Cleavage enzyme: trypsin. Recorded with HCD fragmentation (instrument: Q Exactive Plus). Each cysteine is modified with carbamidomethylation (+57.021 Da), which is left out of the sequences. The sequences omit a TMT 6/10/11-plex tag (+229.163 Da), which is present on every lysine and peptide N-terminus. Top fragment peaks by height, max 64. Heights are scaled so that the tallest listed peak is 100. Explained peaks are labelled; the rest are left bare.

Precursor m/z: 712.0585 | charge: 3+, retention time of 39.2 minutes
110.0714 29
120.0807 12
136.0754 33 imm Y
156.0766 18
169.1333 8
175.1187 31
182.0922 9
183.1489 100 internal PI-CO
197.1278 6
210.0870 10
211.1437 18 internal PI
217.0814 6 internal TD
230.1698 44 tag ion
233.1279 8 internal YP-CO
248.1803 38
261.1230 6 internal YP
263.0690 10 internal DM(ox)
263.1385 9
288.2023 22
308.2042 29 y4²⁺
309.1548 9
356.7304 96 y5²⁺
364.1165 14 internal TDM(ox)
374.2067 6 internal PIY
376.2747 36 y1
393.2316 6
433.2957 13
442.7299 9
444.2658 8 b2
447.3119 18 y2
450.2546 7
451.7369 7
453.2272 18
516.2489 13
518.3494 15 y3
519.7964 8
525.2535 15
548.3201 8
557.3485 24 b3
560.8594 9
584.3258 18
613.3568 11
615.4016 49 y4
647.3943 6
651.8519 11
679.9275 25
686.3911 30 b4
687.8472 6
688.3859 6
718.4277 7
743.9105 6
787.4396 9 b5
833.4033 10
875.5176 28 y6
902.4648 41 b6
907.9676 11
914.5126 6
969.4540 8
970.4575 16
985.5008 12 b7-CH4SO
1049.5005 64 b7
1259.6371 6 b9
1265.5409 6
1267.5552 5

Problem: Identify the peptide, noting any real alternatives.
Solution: DVIETDM(ox)PIYPPAAK (almost certain)